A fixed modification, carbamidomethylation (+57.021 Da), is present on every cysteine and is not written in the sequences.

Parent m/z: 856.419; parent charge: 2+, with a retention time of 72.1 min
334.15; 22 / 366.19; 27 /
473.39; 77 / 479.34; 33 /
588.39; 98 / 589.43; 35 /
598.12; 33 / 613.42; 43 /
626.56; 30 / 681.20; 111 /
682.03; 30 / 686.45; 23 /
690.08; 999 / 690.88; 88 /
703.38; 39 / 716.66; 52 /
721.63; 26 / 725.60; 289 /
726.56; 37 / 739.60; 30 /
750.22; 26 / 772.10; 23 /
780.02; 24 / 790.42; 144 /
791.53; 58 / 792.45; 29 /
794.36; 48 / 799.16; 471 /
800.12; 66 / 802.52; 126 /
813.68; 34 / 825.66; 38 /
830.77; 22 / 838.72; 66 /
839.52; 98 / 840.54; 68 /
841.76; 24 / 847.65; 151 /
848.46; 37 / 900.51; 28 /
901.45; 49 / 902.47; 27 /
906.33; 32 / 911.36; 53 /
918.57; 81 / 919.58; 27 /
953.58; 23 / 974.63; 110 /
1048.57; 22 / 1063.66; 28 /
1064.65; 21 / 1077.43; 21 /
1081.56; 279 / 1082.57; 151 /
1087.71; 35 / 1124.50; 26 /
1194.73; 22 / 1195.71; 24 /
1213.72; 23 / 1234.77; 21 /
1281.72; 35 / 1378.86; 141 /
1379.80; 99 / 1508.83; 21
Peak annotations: 334.15 (b3); 473.39 (y4); 588.39 (y5); 589.43 (y5 M+1); 613.42 (b6-H2O); 686.45 (y6-NH3); 690.08 (y12²⁺); 703.38 (y6); 725.60 (y13²⁺); 790.42 (y7); 791.53 (y7 M+1); 794.36 (b7); 799.16 (y14²⁺); 847.65 (parent-H2O²⁺); 900.51 (y8-H2O); 901.45 (y8-NH3); 902.47 (y8-NH3 M+1); 918.57 (y8); 919.58 (y8 M+1); 1063.66 (y9-H2O); 1064.65 (y9-H2O M+1); 1081.56 (y9); 1082.57 (y9 M+1); 1124.50 (b10); 1194.73 (y10); 1281.72 (y11); 1378.86 (y12); 1379.80 (y12 M+1); 1508.83 (b13)
What it could be: {"DFAPSIYQSDDRLGK": 0.99}
Modifications: none; Formula: C75H114N20O26; Explained intensity: 70%; Species: Staphylococcus aureus

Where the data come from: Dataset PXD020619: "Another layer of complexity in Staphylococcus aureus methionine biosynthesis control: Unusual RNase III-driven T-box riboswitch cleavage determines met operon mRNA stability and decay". The material is from Staphylococcus aureus subsp. aureus str. Newman. Sample details: strain: Newman; material: cells; medium: chemically defined medium without methionine; treatment: methionine addition after methionine deprivation; dose: 10 mM methionine; time: 240 min after methionine addition; method: Orbitrap Elite, label-free. Digested with trypsin. Fragmentation type: CID. The fragment scans are low resolution (about ±0.5 m/z).